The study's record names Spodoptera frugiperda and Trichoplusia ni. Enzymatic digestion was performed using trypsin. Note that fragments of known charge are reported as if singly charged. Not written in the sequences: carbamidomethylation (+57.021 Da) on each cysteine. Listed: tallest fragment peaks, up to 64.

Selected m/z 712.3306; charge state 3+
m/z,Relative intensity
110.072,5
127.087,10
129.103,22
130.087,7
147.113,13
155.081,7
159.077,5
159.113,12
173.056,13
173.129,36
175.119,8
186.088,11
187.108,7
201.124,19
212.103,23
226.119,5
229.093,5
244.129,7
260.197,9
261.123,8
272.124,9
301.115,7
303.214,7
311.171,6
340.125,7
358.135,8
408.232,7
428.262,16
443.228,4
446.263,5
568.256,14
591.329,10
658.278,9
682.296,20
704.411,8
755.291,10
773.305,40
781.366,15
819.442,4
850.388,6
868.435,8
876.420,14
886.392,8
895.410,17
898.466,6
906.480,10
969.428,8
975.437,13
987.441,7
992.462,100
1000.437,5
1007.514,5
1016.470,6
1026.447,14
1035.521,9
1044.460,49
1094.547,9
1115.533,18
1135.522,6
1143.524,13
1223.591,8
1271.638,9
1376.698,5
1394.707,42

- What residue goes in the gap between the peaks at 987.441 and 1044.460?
  The separation is 57.019, consistent with glycine (G) at residue mass 57.021.

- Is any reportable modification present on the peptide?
  Nope.

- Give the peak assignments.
  147.113 [y1], 568.256 [y5], 682.296 [y6], 781.366 [y7], 895.410 [y8], 992.462 [y9], 658.278 [b5], 773.305 [b6], 886.392 [b7], 987.441 [b8], 1044.460 [b9], 1143.524 [b10], 129.103 [y1-H2O], 130.087 [y1-NH3], 975.437 [y9-NH3], 755.291 [b6-H2O], 969.428 [b8-H2O], 1026.447 [b9-H2O], 1016.470 [a9], 1115.533 [a10], 159.077 [internal TG], 212.103 [internal PN], 311.171 [internal VPN]

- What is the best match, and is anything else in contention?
  EREQDDITGVPNVNCGGFK (99%)

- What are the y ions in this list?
  y1, y5, y6, y7, y8 and y9.